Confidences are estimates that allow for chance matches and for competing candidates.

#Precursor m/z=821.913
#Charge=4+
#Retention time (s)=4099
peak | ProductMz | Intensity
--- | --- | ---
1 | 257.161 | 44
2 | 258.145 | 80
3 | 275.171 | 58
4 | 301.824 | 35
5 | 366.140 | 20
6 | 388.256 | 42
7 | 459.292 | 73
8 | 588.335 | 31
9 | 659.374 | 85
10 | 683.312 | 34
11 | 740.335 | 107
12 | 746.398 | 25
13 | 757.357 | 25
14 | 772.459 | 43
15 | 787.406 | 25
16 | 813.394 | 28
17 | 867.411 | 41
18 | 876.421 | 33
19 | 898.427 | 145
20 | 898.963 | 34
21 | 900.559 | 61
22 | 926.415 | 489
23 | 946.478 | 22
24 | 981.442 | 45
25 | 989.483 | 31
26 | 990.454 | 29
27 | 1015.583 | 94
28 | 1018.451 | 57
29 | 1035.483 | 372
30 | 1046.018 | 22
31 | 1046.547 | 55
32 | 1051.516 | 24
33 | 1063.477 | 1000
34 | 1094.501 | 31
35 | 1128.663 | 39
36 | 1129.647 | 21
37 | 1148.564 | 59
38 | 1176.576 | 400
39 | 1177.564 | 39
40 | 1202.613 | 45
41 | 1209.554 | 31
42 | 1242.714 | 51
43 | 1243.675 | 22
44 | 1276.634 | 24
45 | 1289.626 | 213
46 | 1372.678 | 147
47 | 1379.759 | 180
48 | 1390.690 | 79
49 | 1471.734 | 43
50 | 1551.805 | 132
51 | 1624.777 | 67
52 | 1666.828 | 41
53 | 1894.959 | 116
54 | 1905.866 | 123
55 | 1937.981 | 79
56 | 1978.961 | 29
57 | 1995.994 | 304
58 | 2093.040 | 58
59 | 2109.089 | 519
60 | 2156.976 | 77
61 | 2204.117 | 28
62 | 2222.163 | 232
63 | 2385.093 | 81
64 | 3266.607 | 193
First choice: RYEAYGWHILTVEDGDHNLDKIAEALQK [0.99]
Mods: none
Theoretical neutral mass: 3283.6262 Da
Matched intensity: 85%
Backbone bonds with an ion: 21 of 27
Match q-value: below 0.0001
From protein: Transketolase (SMACR_04018, A0A8S8ZPE7)
Location: 208-235
Species: Sordaria macrospora
Measured neutral mass: 3283.623 Da
Order taken from the database: R1-Y5, G15-D16, Q27-K28
Fragment ions:
m/z 257.161: y2-H2O
m/z 258.145: y2-NH3
m/z 275.171: y2
m/z 388.256: y3
m/z 459.292: y4
m/z 588.335: y5
m/z 659.374: y6
m/z 683.312: b5
m/z 740.335: b6
m/z 757.357: b19 3+
m/z 772.459: y7
m/z 867.411: b14 2+
m/z 898.427: y16 2+
m/z 900.559: y8
m/z 926.415: b7
m/z 989.483: y18-H2O 2+
m/z 1015.583: y9
m/z 1035.483: a8
m/z 1046.547: y19-NH3 2+
m/z 1063.477: b8
m/z 1128.663: y10
m/z 1148.564: a9
m/z 1176.576: b9
m/z 1242.714: y11
m/z 1289.626: b10
m/z 1372.678: b11-H2O
m/z 1379.759: y12
m/z 1390.690: b11
m/z 1471.734: b12-H2O
m/z 1551.805: y14
m/z 1666.828: y15
m/z 1894.959: y17
m/z 1905.866: b16
m/z 1978.961: y18-NH3
m/z 1995.994: y18
m/z 2109.089: y19
m/z 2156.976: b18
m/z 2204.117: y20-H2O
m/z 2222.163: y20
m/z 2385.093: b20

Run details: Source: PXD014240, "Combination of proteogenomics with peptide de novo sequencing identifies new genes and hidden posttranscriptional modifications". The biological source of the sample is Sordaria macrospora. Conditions of this sample: strain: R19027 (wild type); genotype: wild type; genome: PRJNA391581; material: mycelium; time: 7 days; medium: BMM liquid medium; method: trypsin digestion, pH 8. Protein cleavage by trypsin.